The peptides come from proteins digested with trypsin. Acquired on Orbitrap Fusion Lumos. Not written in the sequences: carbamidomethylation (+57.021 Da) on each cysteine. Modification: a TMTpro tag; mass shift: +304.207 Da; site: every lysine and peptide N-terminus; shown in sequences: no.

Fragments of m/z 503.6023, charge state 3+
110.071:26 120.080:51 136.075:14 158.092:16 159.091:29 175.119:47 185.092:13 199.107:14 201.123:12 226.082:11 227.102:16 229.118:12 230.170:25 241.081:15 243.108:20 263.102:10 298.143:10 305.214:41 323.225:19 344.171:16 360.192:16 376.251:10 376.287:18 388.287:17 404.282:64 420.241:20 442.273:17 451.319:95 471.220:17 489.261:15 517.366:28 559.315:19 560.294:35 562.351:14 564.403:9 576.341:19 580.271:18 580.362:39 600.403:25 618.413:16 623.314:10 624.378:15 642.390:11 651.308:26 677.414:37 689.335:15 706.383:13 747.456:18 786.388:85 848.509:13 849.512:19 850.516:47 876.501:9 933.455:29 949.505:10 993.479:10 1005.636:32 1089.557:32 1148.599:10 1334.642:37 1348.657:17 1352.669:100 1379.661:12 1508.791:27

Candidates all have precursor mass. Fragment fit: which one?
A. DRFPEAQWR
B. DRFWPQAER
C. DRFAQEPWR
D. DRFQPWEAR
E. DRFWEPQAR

A; DRFPEAQWR. How many b and y ions does each candidate match? 11 for A, 6 for B, 7 for C, 6 for D and 6 for E.

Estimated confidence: 99%
Assigned peaks: 120.080 [imm(F)], 158.092 [y1-NH3], 159.091 [imm(W)], 175.119 [y1], 305.214 [intact tag], 344.171 [y2-NH3], 420.241 [b1], 489.261 [y3], 559.315 [b2-NH3], 560.294 [y4], 576.341 [b2], 689.335 [y5], 706.383 [b3-NH3], 786.388 [y6], 933.455 [y7], 949.505 [b5], 1089.557 [y8], 1148.599 [b7], 1508.791 [p]